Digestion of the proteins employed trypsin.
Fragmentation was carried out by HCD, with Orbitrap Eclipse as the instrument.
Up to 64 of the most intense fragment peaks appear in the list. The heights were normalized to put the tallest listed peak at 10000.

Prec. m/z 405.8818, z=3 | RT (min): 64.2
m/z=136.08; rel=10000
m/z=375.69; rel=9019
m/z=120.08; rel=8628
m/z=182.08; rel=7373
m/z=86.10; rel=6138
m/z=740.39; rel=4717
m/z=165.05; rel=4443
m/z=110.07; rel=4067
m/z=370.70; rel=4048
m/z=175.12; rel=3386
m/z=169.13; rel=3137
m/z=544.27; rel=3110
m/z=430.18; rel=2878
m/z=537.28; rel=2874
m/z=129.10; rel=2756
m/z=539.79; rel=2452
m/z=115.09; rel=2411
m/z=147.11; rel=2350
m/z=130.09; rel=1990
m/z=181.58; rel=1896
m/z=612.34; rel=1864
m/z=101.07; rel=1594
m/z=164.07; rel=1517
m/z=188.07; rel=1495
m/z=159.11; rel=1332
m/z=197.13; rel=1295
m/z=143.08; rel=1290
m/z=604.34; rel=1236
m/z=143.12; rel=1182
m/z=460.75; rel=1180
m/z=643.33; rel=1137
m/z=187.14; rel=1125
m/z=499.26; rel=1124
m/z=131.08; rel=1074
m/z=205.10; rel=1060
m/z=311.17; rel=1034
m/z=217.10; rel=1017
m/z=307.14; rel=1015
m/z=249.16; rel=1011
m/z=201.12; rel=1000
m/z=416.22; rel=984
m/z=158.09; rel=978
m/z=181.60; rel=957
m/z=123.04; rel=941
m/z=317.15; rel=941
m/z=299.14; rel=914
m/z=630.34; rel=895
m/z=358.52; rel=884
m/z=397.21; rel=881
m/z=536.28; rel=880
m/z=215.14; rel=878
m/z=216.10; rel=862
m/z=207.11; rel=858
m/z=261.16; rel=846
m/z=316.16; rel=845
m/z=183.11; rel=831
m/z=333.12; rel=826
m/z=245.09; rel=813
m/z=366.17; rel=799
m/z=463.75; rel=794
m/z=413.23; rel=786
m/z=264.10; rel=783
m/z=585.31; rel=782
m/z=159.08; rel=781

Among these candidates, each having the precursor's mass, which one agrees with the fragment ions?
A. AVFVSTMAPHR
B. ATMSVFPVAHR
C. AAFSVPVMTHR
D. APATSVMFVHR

Best fit: C
Compare the matched b and y ions: 1 for A, 1 for B, 9 for C and 1 for D.

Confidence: confident
Peaks accounted for:
immonium H	110.07
a2	115.09
immonium F	120.08
b2	143.08
y1-NH3	158.09
y1	175.12
y9³⁺	358.52
y6²⁺	370.70
y3	413.23
y8²⁺	463.75
y9²⁺	537.28
y4	544.27
y5	643.33
y6	740.39